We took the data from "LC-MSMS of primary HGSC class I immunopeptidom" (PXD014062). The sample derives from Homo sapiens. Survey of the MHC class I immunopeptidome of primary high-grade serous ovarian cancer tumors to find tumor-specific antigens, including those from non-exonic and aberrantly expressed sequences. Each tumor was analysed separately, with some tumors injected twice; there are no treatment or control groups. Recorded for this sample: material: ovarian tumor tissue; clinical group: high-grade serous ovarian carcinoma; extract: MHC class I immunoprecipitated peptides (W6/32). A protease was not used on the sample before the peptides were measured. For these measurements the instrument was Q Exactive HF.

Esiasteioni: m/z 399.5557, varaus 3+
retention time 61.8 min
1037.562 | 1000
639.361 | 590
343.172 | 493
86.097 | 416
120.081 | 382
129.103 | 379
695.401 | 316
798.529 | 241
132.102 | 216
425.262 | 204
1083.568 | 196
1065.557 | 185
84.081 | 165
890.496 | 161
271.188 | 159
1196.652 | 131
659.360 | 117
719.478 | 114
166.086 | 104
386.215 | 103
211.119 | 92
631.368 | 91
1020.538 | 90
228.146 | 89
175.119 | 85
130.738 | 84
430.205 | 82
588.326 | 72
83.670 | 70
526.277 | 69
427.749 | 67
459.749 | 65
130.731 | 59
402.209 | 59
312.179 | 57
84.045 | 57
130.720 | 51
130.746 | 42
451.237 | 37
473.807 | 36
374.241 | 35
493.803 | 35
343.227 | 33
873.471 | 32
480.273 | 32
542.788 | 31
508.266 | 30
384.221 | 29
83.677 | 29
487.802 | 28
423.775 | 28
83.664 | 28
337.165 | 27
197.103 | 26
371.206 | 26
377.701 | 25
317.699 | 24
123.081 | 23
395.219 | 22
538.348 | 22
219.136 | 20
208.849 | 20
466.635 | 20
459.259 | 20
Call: ARDSKGRFFL (near certain)
Modified residues: none
Cleavages seen: 7 of 9
Precursor neutral mass: 1195.645 Da
Residues the ladder does not order: A1-R2, G6-R7
Assigned peaks: a9 1037.562, y5 639.361, b3 343.172, imm. L/I 86.097, imm. F 120.081, y1 132.102, b9 1065.557, imm. K-NH3 84.081, precursor 1196.652, b7²⁺ 386.215, b2-NH3 211.119, b2 228.146, b4 430.205, y7²⁺ 427.749, b8²⁺ 459.749, a4 402.209, b8-NH3²⁺ 451.237, internal GRFF 508.266, b7-NH3²⁺ 377.701